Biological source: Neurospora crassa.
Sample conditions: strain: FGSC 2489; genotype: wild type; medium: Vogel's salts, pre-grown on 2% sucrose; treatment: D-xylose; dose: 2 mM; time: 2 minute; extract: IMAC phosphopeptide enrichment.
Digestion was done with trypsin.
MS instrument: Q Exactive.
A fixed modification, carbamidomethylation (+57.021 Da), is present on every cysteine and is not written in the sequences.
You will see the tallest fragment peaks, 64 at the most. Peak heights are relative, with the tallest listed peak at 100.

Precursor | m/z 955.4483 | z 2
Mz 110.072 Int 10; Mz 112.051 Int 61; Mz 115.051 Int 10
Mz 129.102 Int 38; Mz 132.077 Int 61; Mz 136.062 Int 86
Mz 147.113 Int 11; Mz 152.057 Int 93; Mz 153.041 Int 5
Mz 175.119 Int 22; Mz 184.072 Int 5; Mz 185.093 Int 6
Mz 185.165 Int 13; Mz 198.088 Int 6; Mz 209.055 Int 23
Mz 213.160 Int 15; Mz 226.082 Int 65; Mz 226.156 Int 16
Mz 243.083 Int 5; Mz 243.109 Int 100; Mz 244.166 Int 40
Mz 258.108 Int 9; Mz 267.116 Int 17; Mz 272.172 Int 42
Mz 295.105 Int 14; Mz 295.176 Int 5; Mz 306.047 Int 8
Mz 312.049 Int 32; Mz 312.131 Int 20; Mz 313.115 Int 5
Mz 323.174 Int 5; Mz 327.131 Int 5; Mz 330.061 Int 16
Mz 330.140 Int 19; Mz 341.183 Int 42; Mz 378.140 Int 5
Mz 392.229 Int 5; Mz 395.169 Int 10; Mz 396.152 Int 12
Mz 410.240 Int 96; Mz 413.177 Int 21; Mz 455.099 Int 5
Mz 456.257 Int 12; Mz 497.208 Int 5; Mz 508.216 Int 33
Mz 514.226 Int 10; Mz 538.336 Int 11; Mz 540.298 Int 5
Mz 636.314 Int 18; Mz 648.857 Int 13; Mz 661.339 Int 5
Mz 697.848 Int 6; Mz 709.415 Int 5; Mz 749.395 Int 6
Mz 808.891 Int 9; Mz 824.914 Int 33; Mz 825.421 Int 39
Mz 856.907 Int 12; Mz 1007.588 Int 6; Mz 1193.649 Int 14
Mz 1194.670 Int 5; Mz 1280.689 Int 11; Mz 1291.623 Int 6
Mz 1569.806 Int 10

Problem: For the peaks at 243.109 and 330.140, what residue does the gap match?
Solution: The residue mass of serine (S) is 87.032, which matches the gap of 87.031.

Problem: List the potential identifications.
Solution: NQSTTSGEVQELKPS(ph)PK
How sure: 0.99

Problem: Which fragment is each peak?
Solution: 129.102 = y1-18, 147.113 = y1, 226.082 = b2-17, 226.156 = y2-18, 243.109 = b2, 244.166 = y2, 312.131 = b3-18, 313.115 = b3-17, 330.140 = b3, 410.240 = y4-98, 413.177 = b4-18, 508.216 = y4, 514.226 = b5-18, 538.336 = y5-98, 636.314 = y5, 749.395 = y6, 1007.588 = y9-98, 1193.649 = y11-98, 1280.689 = y12-98, 1291.623 = y11, 1569.806 = y15-98

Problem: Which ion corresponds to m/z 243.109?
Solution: m/z 243.109 corresponds to b2, i.e. the first 2 residues (NQ), charge 1+.

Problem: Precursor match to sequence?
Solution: By calculation the m/z is 955.4488, which means an error of -0.5 ppm.

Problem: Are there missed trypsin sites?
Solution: No missed sites.